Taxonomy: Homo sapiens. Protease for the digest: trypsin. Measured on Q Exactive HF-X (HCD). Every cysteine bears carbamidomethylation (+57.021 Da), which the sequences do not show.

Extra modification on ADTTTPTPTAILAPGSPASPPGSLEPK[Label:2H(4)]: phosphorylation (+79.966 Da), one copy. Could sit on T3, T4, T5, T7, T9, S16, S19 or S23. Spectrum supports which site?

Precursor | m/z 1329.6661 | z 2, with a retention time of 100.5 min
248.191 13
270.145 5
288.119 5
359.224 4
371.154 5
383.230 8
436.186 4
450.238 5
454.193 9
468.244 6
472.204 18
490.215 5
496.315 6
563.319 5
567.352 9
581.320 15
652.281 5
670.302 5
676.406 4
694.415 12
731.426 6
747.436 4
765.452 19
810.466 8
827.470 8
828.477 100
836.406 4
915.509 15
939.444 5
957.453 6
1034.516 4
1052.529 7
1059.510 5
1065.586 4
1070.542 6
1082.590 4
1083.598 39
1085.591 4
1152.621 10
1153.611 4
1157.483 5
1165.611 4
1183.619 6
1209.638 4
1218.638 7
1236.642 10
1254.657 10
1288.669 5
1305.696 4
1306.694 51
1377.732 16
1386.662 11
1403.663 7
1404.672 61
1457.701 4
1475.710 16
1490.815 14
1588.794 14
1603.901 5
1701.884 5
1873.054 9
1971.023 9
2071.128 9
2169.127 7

The site that agrees with y9 at 915.509 and y11 at 1083.598 is S16 and not S19. Compatible with y14 at 1404.672, y15 at 1475.710 and y16 at 1588.794: S16. Not compatible: T9. ion(s): y8 at 828.477, y9 at 915.509 and y11 at 1083.598 | fits: S16 | does not fit: S23. S16 is the modified position, so the peptide reads ADTTTPTPTAILAPGS[Phospho]PASPPGSLEPK[Label:2H(4)].

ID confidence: 0.99
Marked peaks:
y2	248.191
int PTA	270.145
b3	288.119
y3-H2O	359.224
b4-H2O	371.154
int PTAI	383.230
int PASPP	450.238
int PTPTA	468.244
b5-H2O	472.204
b5	490.215
int PTAIL	496.315
int PTAILA	567.352
b7-H2O	670.302
y7	731.426
y8-H2O	810.466
y8	828.477
y9	915.509
b10-H2O	939.444
b10	957.453
b11-H2O	1052.529
y11-H2O	1065.586
b11	1070.542
y11	1083.598
y12-H3PO4	1152.621
b12-H2O	1165.611
b12	1183.619
y13-H3PO4	1209.638
y25²⁺	1236.642
b13	1254.657
y14-H3PO4	1306.694
y15-H3PO4	1377.732
y14-H2O	1386.662
y14	1404.672
y15-H2O	1457.701
y15	1475.710
y16-H3PO4	1490.815
y16	1588.794
y17-H3PO4	1603.901
y17	1701.884
y20-H3PO4	1873.054
y20	1971.023
y22-H3PO4	2071.128
y22	2169.127